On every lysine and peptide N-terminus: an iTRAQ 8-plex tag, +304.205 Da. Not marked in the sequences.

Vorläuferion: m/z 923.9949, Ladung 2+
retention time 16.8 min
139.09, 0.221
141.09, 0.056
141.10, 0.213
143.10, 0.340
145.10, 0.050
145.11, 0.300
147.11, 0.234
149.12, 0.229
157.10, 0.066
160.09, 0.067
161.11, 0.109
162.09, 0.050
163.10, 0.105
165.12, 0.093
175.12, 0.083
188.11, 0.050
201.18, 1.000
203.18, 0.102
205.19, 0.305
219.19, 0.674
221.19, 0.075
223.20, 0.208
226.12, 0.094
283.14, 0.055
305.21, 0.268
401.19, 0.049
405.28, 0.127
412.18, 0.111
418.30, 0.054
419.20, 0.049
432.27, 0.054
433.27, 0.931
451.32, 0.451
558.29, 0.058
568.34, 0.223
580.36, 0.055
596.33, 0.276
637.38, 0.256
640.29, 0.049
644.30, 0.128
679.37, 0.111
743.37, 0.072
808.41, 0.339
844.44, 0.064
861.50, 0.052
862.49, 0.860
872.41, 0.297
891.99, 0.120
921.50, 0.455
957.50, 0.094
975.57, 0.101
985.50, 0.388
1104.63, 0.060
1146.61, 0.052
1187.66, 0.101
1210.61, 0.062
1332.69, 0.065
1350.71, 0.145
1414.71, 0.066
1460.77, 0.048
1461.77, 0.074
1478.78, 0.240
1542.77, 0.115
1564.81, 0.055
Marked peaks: [(283.14, "internal PQG"), (305.21, "intact tag"), (405.28, "a_1"), (412.18, "internal PQGE"), (433.27, "b_1"), (451.32, "y_1"), (568.34, "a_2"), (580.36, "y_2"), (596.33, "b_2"), (637.38, "y_3"), (679.37, "b_3-CH4SO"), (743.37, "b_3"), (808.41, "b_4-CH4SO"), (862.49, "y_5"), (872.41, "b_4"), (891.99, "precursor-CH4SO²⁺"), (921.50, "b_5-CH4SO"), (957.50, "a_5"), (975.57, "y_6"), (985.50, "b_5"), (1104.63, "y_7"), (1146.61, "b_7-CH4SO"), (1187.66, "y_8-CH4SO"), (1210.61, "b_7"), (1414.71, "y_9")]
Interpretation: QYM(+15.99)ELPQGEK (99%)
Molecular formula: C67[13C]14H131N19[15N]2O25S
Calculated mass: 1845.9756 Da
Precursor mass error: -0.2 ppm
Share of listed intensity explained: 50%
Bond coverage: 8 of 9
From protein: Glutamine synthetase (A0A3Q1FN34)
Residues: 16-25
Precursor neutral mass: 1845.975 Da
Order not fixed by the main ion series: P6-Q7

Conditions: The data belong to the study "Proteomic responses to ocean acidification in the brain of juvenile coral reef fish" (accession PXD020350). Derived from Acanthochromis polyacanthus. Conditions of this sample: material: whole brain; time: juvenile, 5 weeks old; extract: protein, tryptic peptides, SCX fractionated; mixed channels: control and elevated CO2 (short-term, long-term, inter-generational) for sensitive and tolerant parental phenotypes. Digest: trypsin. The mass spectrometer used for acquisition was Q Exactive HF.